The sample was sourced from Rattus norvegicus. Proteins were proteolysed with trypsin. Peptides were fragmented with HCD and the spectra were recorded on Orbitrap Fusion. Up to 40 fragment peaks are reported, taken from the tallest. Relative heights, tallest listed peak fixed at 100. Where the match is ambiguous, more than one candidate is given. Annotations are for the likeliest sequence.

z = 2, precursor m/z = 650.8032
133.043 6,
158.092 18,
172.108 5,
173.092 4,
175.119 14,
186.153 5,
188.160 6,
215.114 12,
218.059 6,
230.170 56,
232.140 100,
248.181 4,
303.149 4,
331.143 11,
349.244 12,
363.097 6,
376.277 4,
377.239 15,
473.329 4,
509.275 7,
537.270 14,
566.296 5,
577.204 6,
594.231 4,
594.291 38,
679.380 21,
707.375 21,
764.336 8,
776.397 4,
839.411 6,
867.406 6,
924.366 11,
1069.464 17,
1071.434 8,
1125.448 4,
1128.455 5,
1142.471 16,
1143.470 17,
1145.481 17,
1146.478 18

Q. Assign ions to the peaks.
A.
- 232.140: y2
- 230.170: tag ion
- 594.291: b3
- 679.380: a4
- 707.375: b4
- 158.092: y1-NH3
- 1069.464: b7
- 377.239: b1
- 537.270: b2
- 175.119: y1
- 215.114: y2-NH3
- 349.244: a1
- 924.366: y8
- 331.143: int(C(+57.02)GI)
- 764.336: y7
- 509.275: a2
- 363.097: int(C(+57.02)SD)
- 867.406: b5
- 577.204: y5-NH3
- 218.059: int(C(+57.02)G)
- 133.043: imm(C(cam))
- 839.411: a5
- 566.296: a3
- 594.231: y5

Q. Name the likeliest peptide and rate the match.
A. (+229.16)-FC(+57.02)GIC(+57.02)SDGR
Reliability: high
Could also be: n/a

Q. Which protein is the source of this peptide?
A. CCN family member 3 (Ccn3, Q9QZQ5), residues 285 to 293.

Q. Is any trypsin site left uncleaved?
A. Zero missed sites.